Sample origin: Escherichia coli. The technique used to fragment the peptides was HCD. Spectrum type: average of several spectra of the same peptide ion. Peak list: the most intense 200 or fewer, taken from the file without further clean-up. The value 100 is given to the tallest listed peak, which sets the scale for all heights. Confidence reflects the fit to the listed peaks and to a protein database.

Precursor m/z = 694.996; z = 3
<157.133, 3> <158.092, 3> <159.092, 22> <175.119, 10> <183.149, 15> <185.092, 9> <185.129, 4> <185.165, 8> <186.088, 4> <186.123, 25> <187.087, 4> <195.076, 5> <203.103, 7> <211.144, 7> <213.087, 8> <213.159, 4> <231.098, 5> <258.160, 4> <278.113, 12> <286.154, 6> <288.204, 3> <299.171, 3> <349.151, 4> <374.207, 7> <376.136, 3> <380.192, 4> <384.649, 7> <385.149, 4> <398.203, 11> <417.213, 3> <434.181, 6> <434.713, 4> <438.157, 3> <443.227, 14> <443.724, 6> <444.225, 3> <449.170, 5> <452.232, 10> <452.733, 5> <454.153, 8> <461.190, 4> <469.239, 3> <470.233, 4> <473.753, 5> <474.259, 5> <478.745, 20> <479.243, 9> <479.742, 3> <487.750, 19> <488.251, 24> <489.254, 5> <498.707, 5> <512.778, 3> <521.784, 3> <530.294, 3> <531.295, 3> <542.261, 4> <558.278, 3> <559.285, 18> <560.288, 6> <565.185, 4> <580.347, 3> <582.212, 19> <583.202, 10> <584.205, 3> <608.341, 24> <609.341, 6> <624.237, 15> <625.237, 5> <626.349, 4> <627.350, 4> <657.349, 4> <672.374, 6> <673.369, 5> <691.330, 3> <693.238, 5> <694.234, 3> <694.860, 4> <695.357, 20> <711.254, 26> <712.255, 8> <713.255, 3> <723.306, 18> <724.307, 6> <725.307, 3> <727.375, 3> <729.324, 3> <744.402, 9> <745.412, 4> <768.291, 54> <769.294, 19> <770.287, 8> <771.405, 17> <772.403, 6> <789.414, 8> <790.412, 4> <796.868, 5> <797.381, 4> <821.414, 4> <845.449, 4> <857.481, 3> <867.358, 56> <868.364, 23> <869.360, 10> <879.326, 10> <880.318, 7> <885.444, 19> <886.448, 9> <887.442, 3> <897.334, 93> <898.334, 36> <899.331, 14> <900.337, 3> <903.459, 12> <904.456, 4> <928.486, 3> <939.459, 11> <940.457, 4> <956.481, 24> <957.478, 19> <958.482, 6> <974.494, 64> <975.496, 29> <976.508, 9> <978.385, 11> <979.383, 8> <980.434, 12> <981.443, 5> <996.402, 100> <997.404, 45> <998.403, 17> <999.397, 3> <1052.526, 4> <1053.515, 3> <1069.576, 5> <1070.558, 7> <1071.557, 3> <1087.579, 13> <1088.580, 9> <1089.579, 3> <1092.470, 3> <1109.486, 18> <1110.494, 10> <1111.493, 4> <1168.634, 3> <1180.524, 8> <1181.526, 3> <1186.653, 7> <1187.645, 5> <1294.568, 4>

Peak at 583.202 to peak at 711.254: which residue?
Delta = 128.052; match: glutamine (Q) (residue mass 128.059).

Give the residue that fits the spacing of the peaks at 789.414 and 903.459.
Gap 114.045: asparagine (N), residue mass 114.043.

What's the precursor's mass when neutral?
It comes to 2081.966 Da, via (m/z − 1.00728) × 3.

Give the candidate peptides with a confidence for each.
ETGKPIYNAIVWQC[Glutathione]R, 99%

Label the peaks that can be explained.
157.133 = int. AI-CO, 158.092 = y1-NH3, 159.092 = immonium W, 175.119 = y1, 183.149 = int. PI-CO, 185.129 = int. AI, 185.165 = int. IV-CO, 186.088 = int. NA, 186.123 = int. GK, 203.103 = a2, 211.144 = int. PI, 213.087 = b2-H2O, 213.159 = int. IV, 231.098 = b2, 258.160 = int. VW-CO, 278.113 = int. YN, 286.154 = int. VW, 299.171 = int. NAI, 349.151 = int. YNA, 374.207 = int. PIY, 398.203 = b4-H2O, 443.227 = b8-H2O++, 443.724 = b8-H2O++ 13C, 444.225 = b8-H2O++ 13C2, 449.170 = y4++, 452.232 = b8++, 452.733 = b8++ 13C, 478.745 = b9-H2O++, 479.243 = b9-H2O++ 13C, 479.742 = b9-H2O++ 13C2, 487.750 = b9++, 488.251 = int. PIYN, 489.254 = int. PIYN 13C, 498.707 = y5++, 559.285 = int. PIYNA, 560.288 = int. PIYNA 13C, 565.185 = y2-H2O, 583.202 = y2, 584.205 = y2 13C, 608.341 = b6-H2O, 609.341 = b6-H2O 13C, 626.349 = b6, 672.374 = int. PIYNAI, 673.369 = int. PIYNAI 13C, 693.238 = y3-H2O, 694.234 = y3-H2O 13C, 711.254 = y3, 712.255 = y3 13C, 713.255 = y3 13C2, 729.324 = y9++, 771.405 = b7-H2O, 772.403 = b7-H2O 13C, 789.414 = b7, 790.412 = b7 13C, 879.326 = y4-H2O, 880.318 = y4-H2O 13C, 885.444 = b8-H2O, 886.448 = b8-H2O 13C, 887.442 = b8-H2O 13C2, 897.334 = y4, 898.334 = y4 13C, 899.331 = y4 13C2, 900.337 = y4 13C3, 903.459 = b8, 904.456 = b8 13C, 956.481 = b9-H2O, 957.478 = b9-H2O 13C, 958.482 = b9-H2O 13C2, 974.494 = b9, 975.496 = b9 13C, 976.508 = b9 13C2, 996.402 = y5, 997.404 = y5 13C, 998.403 = y5 13C2, 999.397 = y5 13C3, 1069.576 = b10-H2O, 1070.558 = b10-NH3, 1071.557 = b10-NH3 13C, 1087.579 = b10, 1088.580 = b10 13C, 1089.579 = b10 13C2, 1092.470 = y6-NH3, 1109.486 = y6, 1110.494 = y6 13C, 1111.493 = y6 13C2, 1168.634 = b11-H2O, 1180.524 = y7, 1181.526 = y7 13C, 1186.653 = b11, 1187.645 = b11 13C, 1294.568 = y8